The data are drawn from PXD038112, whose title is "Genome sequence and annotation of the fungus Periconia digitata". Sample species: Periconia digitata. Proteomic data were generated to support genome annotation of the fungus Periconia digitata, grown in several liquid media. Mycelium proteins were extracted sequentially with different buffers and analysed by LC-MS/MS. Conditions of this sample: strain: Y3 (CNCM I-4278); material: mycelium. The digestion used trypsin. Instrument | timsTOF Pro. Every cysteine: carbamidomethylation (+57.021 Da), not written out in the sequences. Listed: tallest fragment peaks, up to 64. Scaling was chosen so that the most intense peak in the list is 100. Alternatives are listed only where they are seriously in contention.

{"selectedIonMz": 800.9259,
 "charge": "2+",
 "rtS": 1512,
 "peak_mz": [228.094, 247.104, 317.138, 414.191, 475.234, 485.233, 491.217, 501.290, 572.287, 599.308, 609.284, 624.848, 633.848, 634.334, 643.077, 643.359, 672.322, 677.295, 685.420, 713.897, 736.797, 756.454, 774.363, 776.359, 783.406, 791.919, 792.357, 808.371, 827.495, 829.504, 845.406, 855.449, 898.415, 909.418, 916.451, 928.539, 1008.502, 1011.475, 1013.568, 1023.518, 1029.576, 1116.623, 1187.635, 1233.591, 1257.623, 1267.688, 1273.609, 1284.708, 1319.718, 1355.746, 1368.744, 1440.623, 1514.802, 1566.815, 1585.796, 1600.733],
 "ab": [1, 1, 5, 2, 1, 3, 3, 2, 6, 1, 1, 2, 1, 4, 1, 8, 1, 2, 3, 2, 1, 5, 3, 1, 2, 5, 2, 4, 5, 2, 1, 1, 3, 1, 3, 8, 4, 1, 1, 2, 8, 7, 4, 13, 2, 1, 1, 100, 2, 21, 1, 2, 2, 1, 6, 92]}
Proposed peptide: SSAAPASTTAALAASVPK (prob. 0.99)
Precursor error: -6.0 ppm
Precursor neutral mass: 1599.837 Da
Termini: one end was not made by the enzyme
Residues the ladder does not order: L12-K18
Identified fragments: 1284.708 -> y14; 1355.746 -> y15; 1029.576 -> y11; 928.539 -> y10; 1116.623 -> y12; 827.495 -> y9; 791.919 -> parent-H2O++; 756.454 -> y8; 317.138 -> b4; 634.334 -> y14-NH3++; 898.415 -> b11-H2O; 685.420 -> y7; 485.233 -> b6; 774.363 -> b9; 713.897 -> y16++; 414.191 -> b5; 845.406 -> b10; 228.094 -> b3-H2O; 1267.688 -> y14-NH3; 633.848 -> y14-H2O++